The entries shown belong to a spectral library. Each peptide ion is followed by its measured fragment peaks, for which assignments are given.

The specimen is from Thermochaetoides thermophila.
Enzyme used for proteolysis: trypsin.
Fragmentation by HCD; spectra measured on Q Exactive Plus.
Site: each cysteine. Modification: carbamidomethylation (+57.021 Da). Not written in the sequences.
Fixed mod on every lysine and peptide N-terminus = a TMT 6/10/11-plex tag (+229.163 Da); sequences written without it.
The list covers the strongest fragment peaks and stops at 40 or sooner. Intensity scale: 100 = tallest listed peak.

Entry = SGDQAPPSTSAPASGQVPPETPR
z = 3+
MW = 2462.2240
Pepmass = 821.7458
peak | m/e | RA | assignment
:--- | :--- | :--- | :---
1 | 149.544 | 8 | 
2 | 149.550 | 6 | 
3 | 149.557 | 21 | 
4 | 149.564 | 6 | 
5 | 149.570 | 7 | 
6 | 169.097 | 8 | internal-AP
7 | 173.466 | 10 | 
8 | 230.170 | 8 | whole tag
9 | 248.180 | 14 | 
10 | 348.686 | 11 | y6^2+
11 | 365.180 | 7 | 
12 | 373.218 | 7 | y3
13 | 393.203 | 7 | 
14 | 434.202 | 11 | 
15 | 441.208 | 12 | internal-PASGQ
16 | 452.215 | 6 | 
17 | 489.248 | 9 | b3
18 | 523.248 | 9 | 
19 | 540.275 | 8 | internal-PASGQV
20 | 599.313 | 8 | y5
21 | 617.307 | 20 | b4
22 | 618.318 | 7 | y12^2+
23 | 660.351 | 12 | a5
24 | 679.338 | 6 | y6-NH3
25 | 688.344 | 100 | b5
26 | 696.366 | 69 | y6
27 | 785.398 | 6 | b6
28 | 795.433 | 11 | y7
29 | 823.378 | 6 | 
30 | 980.513 | 16 | y9
31 | 1067.545 | 11 | y10
32 | 1108.507 | 8 | 
33 | 1138.582 | 6 | y11
34 | 1139.561 | 6 | 
35 | 1154.036 | 6 | 
36 | 1154.537 | 16 | 
37 | 1157.563 | 9 | b10
38 | 1200.613 | 6 | 
39 | 1228.599 | 25 | b11
40 | 1235.634 | 50 | y12
//
Confidence: 99%

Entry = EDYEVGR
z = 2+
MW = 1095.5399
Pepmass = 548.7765
peak | m/e | RA | assignment
:--- | :--- | :--- | :---
1 | 133.043 | 16 | 
2 | 158.092 | 15 | y1-NH3
3 | 173.468 | 15 | 
4 | 175.118 | 38 | y1
5 | 215.113 | 19 | y2-NH3
6 | 230.170 | 43 | whole tag
7 | 233.128 | 23 | 
8 | 248.180 | 33 | 
9 | 331.207 | 35 | y3
10 | 376.274 | 38 | 
11 | 431.245 | 12 | 
12 | 463.306 | 85 | 
13 | 474.238 | 57 | b2
14 | 480.264 | 82 | 
15 | 526.653 | 21 | 
16 | 526.987 | 13 | 
17 | 534.344 | 33 | 
18 | 559.302 | 24 | 
19 | 621.376 | 67 | 
20 | 623.317 | 55 | y5
21 | 628.323 | 20 | 
22 | 637.301 | 28 | b3
23 | 646.334 | 28 | 
24 | 694.375 | 22 | 
25 | 703.353 | 13 | 
26 | 705.376 | 37 | 
27 | 719.387 | 21 | 
28 | 729.370 | 28 | 
29 | 738.345 | 37 | y6
30 | 747.382 | 60 | 
31 | 766.344 | 100 | b4
32 | 781.404 | 18 | 
33 | 784.439 | 23 | 
34 | 865.411 | 27 | b5
35 | 881.492 | 18 | 
36 | 922.434 | 18 | b6
37 | 938.417 | 13 | 
38 | 939.420 | 44 | 
39 | 941.431 | 67 | 
40 | 942.427 | 84 | 
//
Confidence: 99%

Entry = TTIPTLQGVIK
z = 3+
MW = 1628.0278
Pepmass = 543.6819
peak | m/e | RA | assignment
:--- | :--- | :--- | :---
1 | 171.112 | 3 | internal-PT-CO
2 | 173.468 | 4 | 
3 | 181.097 | 9 | internal-PT-H2O
4 | 186.087 | 7 | internal-QG
5 | 199.107 | 4 | internal-PT
6 | 230.170 | 9 | whole tag
7 | 242.149 | 6 | internal-LQ
8 | 285.155 | 4 | internal-QGV
9 | 321.704 | 3 | 
10 | 363.222 | 4 | 
11 | 372.228 | 4 | 
12 | 376.275 | 60 | y1
13 | 378.251 | 9 | 
14 | 405.767 | 5 | 
15 | 419.764 | 7 | 
16 | 432.264 | 18 | b2
17 | 440.249 | 6 | internal-PTLQ
18 | 488.356 | 5 | 
19 | 489.359 | 100 | y2
20 | 501.322 | 6 | 
21 | 517.353 | 11 | a3
22 | 521.309 | 15 | 
23 | 527.338 | 7 | b3-H2O
24 | 545.348 | 94 | b3
25 | 588.427 | 18 | y3
26 | 644.445 | 4 | 
27 | 645.448 | 84 | y4
28 | 699.420 | 8 | 
29 | 715.454 | 6 | a5
30 | 725.438 | 44 | b5-H2O
31 | 742.448 | 3 | 
32 | 743.449 | 74 | b5
33 | 755.495 | 4 | 
34 | 756.480 | 16 | y5-NH3
35 | 773.507 | 22 | y5
36 | 828.538 | 8 | a6
37 | 838.522 | 7 | b6-H2O
38 | 856.532 | 28 | b6
39 | 984.590 | 5 | b7
40 | 1041.613 | 11 | b8
//
Confidence: 99%